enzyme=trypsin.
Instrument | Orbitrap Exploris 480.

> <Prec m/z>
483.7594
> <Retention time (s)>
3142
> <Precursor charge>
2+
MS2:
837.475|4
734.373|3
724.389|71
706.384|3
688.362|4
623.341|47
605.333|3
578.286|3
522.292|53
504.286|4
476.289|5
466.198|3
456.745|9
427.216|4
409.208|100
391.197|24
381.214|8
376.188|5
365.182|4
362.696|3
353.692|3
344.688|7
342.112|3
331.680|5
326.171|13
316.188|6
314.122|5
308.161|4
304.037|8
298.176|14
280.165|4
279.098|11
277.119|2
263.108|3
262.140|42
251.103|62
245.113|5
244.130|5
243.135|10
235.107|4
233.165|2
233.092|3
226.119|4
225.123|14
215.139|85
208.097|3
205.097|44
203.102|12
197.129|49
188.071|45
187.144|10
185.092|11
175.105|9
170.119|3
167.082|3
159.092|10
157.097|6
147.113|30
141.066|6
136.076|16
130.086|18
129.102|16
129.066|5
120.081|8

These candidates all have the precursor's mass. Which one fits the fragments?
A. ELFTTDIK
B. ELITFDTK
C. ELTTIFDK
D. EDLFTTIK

Candidate C.

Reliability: 99%
Explained peaks: 120.08 [Imm-F], 129.10 [y1-H2O], 130.09 [y1-NH3], 147.11 [y1], 185.09 [int. TT-H2O], 203.10 [int. TT], 215.14 [a2], 225.12 [b2-H2O], 243.14 [b2], 244.13 [y2-H2O], 245.11 [y2-NH3], 262.14 [y2], 316.19 [a3], 326.17 [b3-H2O], 353.69 [y6-H2O^2], 362.70 [y6^2], 376.19 [int. IFD], 391.20 [y3-H2O], 409.21 [y3], 427.22 [b4-H2O], 504.29 [y4-H2O], 522.29 [y4], 605.33 [y5-H2O], 623.34 [y5], 706.38 [y6-H2O], 724.39 [y6], 837.48 [y7]